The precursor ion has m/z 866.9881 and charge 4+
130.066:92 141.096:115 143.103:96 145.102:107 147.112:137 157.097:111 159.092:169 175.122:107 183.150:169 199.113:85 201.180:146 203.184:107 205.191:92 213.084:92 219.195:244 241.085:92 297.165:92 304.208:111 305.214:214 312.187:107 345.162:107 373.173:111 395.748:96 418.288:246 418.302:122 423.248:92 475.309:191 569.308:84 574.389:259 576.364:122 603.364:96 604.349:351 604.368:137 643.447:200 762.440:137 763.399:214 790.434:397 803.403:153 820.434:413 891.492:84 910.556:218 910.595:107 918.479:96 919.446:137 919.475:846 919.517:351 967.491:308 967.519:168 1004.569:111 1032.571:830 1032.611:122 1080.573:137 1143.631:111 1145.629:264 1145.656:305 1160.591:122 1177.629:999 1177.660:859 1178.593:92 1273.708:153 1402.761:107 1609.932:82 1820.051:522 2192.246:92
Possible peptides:
* [iTRAQ8plex]-IGEWELIQESGVPLK[iTRAQ8plex]PLFGPGYTGIR | 99%
Mods: an iTRAQ 8-plex tag on the N-terminus and an iTRAQ 8-plex tag on K15
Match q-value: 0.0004
Protein: Ubiquitin carboxyl-terminal hydrolase 5 (Usp5, P56399)
Position in protein: 304-329
Interpreted peaks:
175.122 → y1
763.399 → y7
820.434 → y8
967.491 → y9
1080.573 → y10
1177.629 → y11
1609.932 → y12
1820.051 → y14
910.556 → y14(2+)
2192.246 → y18
418.302 → b1
475.309 → b2
604.368 → b3
790.434 → b4
919.475 → b5
1032.571 → b6
1145.656 → b7
1273.708 → b8
1402.761 → b9
803.403 → y8-NH3
1160.591 → y11-NH3
576.364 → a3
762.440 → a4
891.492 → a5
1004.569 → a6
157.097 → int(GV)
373.173 → int(ESGV)
569.308 → int(PLFGPG)
643.447 → int(PLK[iTRAQ8plex])
159.092 → immonium W
305.214 → intact tag

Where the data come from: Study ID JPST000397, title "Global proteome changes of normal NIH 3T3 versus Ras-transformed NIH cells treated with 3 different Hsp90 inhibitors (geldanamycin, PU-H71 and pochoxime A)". Sample species: Mus musculus. Recorded for this sample: material: cultured fibroblast cells; time: 24 h treatment; medium: DMEM with 10% fetal bovine serum; mixed in run: normal NIH-3T3 and Ras-transformed NIH-3T3 cells treated with vehicle (DMSO), geldanamycin, PU-H71 or pochoxime A. Protease for the digest: trypsin. The instrument used was TripleTOF 5600.